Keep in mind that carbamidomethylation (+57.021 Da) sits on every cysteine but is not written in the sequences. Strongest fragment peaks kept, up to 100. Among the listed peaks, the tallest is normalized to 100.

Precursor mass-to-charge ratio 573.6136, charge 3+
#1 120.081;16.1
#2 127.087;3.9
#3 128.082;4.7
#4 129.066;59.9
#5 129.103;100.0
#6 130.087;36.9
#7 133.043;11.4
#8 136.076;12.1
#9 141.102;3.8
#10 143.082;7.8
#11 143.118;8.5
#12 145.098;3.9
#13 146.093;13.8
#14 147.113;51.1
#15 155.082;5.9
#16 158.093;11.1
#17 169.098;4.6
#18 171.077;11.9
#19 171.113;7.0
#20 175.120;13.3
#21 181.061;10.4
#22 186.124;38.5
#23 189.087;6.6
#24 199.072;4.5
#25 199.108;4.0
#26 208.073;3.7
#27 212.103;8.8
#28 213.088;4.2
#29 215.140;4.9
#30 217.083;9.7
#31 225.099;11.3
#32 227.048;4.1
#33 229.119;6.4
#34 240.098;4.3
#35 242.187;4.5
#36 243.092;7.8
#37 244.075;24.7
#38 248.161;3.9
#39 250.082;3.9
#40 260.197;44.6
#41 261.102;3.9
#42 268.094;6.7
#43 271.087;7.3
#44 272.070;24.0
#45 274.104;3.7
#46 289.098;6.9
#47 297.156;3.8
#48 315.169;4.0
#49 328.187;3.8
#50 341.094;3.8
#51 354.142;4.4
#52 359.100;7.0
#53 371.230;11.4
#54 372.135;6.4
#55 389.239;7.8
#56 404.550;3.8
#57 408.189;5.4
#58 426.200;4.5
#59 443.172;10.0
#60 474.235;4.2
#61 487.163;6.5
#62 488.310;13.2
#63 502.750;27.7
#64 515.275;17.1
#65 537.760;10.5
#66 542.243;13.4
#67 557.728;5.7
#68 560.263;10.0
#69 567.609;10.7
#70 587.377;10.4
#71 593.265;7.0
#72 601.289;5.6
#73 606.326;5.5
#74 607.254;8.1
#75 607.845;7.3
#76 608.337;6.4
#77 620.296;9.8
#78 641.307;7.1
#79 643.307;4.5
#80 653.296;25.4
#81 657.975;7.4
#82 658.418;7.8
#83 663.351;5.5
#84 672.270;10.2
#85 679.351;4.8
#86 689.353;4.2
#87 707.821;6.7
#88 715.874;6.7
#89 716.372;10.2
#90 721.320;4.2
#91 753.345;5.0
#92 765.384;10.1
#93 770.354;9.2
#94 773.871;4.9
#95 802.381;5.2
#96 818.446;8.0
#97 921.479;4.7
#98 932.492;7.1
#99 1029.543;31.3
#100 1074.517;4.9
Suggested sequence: QCSEGKPNCAVVEIK
Probability: 0.99
Formula: C70H119N21O25S2; Calculated mass: 1717.8127 Da; Intensity explained: 47%; Neutral mass: 1717.819 Da; Order not fixed by the main ion series: Q1-C2, S3-K6
Marked peaks: 129.103 (y(1)-18) | 130.087 (y(1)-17) | 133.043 (imm. C(cam)) | 147.113 (y(1)) | 242.187 (y(2)-18) | 260.197 (y(2)) | 261.102 (a(2)) | 271.087 (b(2)-18) | 272.070 (b(2)-17) | 274.104 (int(SEG)) | 289.098 (b(2)) | 297.156 (int(EGK-18)) | 315.169 (int(EGK)) | 328.187 (int(VVE)) | 359.100 (b(3)-17) | 371.230 (y(3)-18) | 372.135 (int(PNC)) | 389.239 (y(3)) | 443.172 (int(PNCA)) | 487.163 (b(4)-18) | 488.310 (y(4)) | 515.275 (y(9)^2) | 542.243 (int(PNCAV)) | 557.728 (b(10)-18^2) | 567.609 (precursor-18^3) | 587.377 (y(5)) | 607.254 (b(11)-18^2) | 641.307 (int(PNCAVV)) | 658.418 (y(6)) | 663.351 (y(12)-18^2) | 715.874 (y(13)^2) | 716.372 (y(13)^2+i) | 721.320 (b(13)-18^2) | 818.446 (y(7)) | 932.492 (y(8)) | 1029.543 (y(9))

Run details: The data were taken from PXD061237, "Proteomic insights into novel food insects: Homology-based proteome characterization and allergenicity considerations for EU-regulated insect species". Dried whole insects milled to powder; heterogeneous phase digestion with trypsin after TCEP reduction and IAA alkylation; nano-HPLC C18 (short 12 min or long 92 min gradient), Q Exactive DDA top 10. Sample conditions: material: dried whole insect powder. The proteins underwent trypsin digestion. The instrument used was Q Exactive HF.